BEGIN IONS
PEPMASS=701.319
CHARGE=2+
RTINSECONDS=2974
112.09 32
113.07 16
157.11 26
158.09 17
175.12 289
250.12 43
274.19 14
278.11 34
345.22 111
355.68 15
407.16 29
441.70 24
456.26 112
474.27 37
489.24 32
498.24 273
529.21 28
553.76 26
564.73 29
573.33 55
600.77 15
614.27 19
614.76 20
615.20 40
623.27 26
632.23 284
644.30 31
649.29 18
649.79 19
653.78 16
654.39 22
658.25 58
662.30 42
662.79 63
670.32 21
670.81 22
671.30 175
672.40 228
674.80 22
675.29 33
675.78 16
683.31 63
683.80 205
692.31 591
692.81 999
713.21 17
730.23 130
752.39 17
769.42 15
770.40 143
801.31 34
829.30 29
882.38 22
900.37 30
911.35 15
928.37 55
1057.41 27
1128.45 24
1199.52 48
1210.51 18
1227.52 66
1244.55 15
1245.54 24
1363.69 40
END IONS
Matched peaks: no ion series assigned
Top hit: unknown
Neutral mass: 1400.623 Da

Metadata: Origin (species): Homo sapiens. Protein digestion was performed with trypsin. Fragmentation by HCD; spectra measured on Q Exactive.